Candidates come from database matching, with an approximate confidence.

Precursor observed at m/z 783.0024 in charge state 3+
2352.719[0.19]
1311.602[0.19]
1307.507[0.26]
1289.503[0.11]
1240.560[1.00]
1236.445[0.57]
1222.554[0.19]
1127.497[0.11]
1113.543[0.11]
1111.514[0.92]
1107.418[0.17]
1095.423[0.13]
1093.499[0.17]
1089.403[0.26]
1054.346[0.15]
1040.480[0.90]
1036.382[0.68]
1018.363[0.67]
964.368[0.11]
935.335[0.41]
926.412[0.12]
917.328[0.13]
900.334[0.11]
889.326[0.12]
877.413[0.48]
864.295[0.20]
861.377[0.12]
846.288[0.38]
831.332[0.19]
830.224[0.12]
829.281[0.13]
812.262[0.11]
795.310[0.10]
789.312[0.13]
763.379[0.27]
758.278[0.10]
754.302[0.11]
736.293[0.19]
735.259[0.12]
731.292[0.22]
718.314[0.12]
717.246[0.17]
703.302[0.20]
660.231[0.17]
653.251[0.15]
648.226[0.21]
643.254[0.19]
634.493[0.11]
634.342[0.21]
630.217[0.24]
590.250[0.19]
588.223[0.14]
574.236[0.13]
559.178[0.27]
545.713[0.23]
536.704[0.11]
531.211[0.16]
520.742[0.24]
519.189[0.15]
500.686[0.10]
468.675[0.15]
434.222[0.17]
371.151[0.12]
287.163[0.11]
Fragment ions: {"434.222": "y4", "520.742": "y9²⁺", "559.178": "b5-H2O", "630.217": "b6-H2O", "634.342": "y6", "648.226": "b6", "717.246": "b7-H2O", "735.259": "b7", "763.379": "y7", "846.288": "b8-H2O", "864.295": "b8", "877.413": "y8", "917.328": "b9-H2O", "935.335": "b9", "1018.363": "b10-H2O", "1036.382": "b10", "1040.480": "y9", "1089.403": "b11-H2O", "1093.499": "y10-H2O", "1107.418": "b11", "1111.514": "y10", "1222.554": "y11-H2O", "1236.445": "b12", "1240.560": "y11", "1289.503": "b13-H2O", "1307.507": "b13", "1311.602": "y12"}
Possible peptides:
1. EM(ox)ANDASEATAEAYNETVEGTK: very strong, 99%
Modified residues: oxidation on M2 | Error: +2.1 ppm | Share of listed intensity explained: 65% | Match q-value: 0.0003 | Precursor neutral mass: 2345.985 Da | Residues whose order the peaks leave open: E1-A6, T17-V18, E19-K22

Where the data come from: Digested with trypsin. Instrument of acquisition: timsTOF Pro.